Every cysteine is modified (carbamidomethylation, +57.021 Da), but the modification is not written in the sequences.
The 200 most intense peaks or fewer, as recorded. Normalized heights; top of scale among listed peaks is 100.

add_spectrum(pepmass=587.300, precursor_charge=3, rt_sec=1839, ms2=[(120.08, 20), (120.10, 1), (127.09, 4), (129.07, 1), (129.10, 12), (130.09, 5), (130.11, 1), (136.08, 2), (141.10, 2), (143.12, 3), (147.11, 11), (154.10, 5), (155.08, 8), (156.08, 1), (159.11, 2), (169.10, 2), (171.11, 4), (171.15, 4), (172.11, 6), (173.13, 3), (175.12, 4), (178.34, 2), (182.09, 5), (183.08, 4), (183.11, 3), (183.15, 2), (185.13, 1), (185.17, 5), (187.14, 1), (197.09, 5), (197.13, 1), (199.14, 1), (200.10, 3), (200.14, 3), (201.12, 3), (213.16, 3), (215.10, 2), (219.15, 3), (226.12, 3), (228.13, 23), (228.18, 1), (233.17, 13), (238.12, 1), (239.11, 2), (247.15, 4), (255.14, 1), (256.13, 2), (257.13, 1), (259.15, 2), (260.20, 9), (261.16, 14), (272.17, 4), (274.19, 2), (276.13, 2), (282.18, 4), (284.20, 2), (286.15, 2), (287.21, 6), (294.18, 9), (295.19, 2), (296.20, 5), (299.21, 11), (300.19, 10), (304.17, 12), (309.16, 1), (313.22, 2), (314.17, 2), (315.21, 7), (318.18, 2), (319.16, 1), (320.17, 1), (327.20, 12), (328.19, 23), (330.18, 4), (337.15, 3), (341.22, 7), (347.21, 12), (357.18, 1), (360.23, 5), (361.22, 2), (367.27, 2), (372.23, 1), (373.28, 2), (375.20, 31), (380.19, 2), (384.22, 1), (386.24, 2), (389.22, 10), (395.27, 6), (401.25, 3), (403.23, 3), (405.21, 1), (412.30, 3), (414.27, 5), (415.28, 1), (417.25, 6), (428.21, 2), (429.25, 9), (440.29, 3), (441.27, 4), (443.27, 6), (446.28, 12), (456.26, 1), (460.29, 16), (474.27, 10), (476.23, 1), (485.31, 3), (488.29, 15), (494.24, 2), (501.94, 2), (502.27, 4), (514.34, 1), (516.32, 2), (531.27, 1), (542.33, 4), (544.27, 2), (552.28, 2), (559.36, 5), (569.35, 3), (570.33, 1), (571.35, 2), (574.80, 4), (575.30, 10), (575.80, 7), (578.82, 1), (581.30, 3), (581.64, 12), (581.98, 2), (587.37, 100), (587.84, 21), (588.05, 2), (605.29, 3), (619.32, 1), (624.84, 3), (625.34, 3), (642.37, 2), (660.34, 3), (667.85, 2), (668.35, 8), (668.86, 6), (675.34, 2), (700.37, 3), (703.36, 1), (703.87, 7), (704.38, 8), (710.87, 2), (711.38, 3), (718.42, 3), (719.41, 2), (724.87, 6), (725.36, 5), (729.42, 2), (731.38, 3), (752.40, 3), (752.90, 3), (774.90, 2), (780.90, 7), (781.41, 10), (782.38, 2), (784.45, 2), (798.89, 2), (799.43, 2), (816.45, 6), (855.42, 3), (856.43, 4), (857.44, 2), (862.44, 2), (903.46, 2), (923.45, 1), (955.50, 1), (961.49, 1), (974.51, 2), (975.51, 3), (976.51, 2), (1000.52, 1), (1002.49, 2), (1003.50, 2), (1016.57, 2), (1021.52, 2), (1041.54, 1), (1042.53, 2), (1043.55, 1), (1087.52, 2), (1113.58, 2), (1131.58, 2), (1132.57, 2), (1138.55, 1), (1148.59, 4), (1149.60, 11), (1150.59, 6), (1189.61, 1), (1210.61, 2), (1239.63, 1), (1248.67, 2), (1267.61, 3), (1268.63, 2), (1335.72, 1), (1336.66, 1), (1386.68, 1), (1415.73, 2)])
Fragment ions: nothing assigned
Best match: none found
Neutral mass: 1758.878 Da

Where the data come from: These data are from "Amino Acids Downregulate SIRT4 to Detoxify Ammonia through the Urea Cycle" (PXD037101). The biological source of the sample is Mus musculus. Experimental condition: material: liver; extract: carbamyl-lysine peptide immunoenrichment. The proteins were cleaved with trypsin. Acquisition details: instrument Orbitrap Fusion Lumos, fragmentation HCD.